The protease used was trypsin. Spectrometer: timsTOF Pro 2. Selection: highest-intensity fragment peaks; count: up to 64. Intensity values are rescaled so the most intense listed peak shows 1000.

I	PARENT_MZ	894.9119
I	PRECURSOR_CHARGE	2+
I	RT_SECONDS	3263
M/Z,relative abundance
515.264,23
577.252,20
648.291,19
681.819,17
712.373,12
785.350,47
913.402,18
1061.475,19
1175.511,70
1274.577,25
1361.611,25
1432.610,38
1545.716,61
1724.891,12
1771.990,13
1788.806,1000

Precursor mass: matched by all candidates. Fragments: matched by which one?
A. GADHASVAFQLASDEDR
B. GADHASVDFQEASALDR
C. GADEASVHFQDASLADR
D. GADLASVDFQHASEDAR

Candidate D. Matches among the b and y ions: 1 for A, 1 for B, 1 for C and 8 for D.

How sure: 99%
Explained peaks:
* 577.25 = y5
* 648.29 = y6
* 785.35 = y7
* 913.40 = y8
* 1175.51 = y10
* 1274.58 = y11
* 1361.61 = y12
* 1432.61 = y13
* 1545.72 = y14
* 1788.81 = p